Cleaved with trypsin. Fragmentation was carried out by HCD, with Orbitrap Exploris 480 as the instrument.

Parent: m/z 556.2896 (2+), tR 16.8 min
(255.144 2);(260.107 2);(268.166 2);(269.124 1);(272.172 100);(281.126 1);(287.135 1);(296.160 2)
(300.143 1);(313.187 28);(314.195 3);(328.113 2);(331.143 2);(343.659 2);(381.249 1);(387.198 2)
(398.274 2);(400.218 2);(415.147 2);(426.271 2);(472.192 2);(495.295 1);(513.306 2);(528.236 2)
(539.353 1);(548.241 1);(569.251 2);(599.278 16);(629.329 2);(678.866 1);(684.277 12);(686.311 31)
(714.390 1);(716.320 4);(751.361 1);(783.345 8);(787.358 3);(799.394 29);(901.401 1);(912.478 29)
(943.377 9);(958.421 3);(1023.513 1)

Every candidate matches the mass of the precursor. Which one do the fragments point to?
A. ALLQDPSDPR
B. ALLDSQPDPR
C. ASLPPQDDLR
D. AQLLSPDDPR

Choice D, AQLLSPDDPR. The b and y ions that match come to 5 for A, 2 for B, 0 for C and 11 for D.

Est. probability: 0.99
Annotation: 255.144 y2-NH3; 272.172 y2; 296.160 b3-NH3; 300.143 y5^2; 313.187 b3; 328.113 int PDD; 343.659 y6^2; 387.198 y3; 398.274 a4; 415.147 int SPDD; 426.271 b4; 495.295 b5-H2O; 513.306 b5; 599.278 y5; 686.311 y6; 799.394 y7; 912.478 y8; 1023.513 y9-NH3
Probably mixed in: GIC[Carbamidomethyl]VEC[Carbamidomethyl]YGR (2+, m/z 557.24): 331.143 b3; 684.277 y5; 783.345 y6; 943.377 y7